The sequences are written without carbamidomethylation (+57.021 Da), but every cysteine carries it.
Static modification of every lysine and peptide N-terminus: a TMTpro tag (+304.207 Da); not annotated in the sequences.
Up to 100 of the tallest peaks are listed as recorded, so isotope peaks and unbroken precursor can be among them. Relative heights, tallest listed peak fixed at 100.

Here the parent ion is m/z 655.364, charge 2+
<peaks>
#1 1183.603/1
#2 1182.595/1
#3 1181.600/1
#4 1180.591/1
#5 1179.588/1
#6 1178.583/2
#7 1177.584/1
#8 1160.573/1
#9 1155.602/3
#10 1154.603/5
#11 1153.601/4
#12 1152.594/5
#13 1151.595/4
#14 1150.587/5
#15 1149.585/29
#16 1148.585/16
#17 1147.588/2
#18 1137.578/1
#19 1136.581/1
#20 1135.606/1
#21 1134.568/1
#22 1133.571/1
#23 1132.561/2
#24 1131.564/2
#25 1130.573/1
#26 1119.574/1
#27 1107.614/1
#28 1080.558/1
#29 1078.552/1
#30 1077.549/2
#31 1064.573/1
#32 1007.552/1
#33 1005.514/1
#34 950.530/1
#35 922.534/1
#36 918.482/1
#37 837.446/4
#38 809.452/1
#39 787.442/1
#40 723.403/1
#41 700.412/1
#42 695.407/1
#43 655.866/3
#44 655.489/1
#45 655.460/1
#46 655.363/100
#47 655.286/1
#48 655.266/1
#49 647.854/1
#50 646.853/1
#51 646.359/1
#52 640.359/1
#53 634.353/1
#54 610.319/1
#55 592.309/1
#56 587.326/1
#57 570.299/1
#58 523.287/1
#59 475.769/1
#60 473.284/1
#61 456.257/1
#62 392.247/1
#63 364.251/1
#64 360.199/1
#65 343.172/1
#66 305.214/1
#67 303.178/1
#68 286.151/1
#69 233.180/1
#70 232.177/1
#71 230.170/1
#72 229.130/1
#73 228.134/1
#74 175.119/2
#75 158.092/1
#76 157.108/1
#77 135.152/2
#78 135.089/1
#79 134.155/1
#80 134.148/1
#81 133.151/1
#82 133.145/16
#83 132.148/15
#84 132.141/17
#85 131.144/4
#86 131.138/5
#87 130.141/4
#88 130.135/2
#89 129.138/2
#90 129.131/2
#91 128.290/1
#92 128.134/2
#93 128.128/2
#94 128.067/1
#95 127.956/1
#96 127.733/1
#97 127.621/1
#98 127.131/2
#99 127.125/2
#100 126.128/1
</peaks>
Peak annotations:
175.119: y(1)
303.178: y(3)
360.199: y(4)
473.284: y(5)
587.326: y(6)
700.412: y(7)
787.442: y(8)
918.482: y(9)
392.247: b(1)
523.287: b(2)
610.319: b(3)
723.403: b(4)
837.446: b(5)
950.530: b(6)
1007.552: b(7)
1064.573: b(8)
1135.606: b(9)
157.108: y(1)-H2O
158.092: y(1)-NH3
229.130: y(2)-NH3
286.151: y(3)-NH3
343.172: y(4)-NH3
456.257: y(5)-NH3
570.299: y(6)-NH3
592.309: b(3)-H2O
364.251: a(1)
695.407: a(4)
809.452: a(5)
922.534: a(6)
1107.614: a(9)
646.359: precursor-H2O 2+
646.853: precursor-NH3 2+
655.363: precursor 2+
228.134: int. IGG
305.214: whole tag
126.128: reporter ion
127.125: reporter ion
127.131: reporter ion
128.128: reporter ion
128.134: reporter ion
129.131: reporter ion
129.138: reporter ion
130.135: reporter ion
130.141: reporter ion
131.138: reporter ion
131.144: reporter ion
132.141: reporter ion
132.148: reporter ion
133.145: reporter ion
133.151: reporter ion
134.148: reporter ion
134.155: reporter ion
135.152: reporter ion
655.866: precursor 2+ M+1
Likeliest peptide: SMSLNIGGAR (secure, 99%)
Modifications: only the fixed ones | Elemental formula: C48[13C]7H97N15[15N]2O17S | Calculated monoisotopic mass: 1308.7145 Da | Matched intensity: 68% | Species: Mus musculus | Measured neutral mass: 1308.713 Da

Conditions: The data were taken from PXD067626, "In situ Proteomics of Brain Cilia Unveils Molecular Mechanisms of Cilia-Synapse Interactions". The sample comes from Mus musculus. Experimental condition: extract: streptavidin-enriched biotinylated proteins; fraction: fraction 9. Proteins were cut into peptides with trypsin. The fragmentation method was HCD.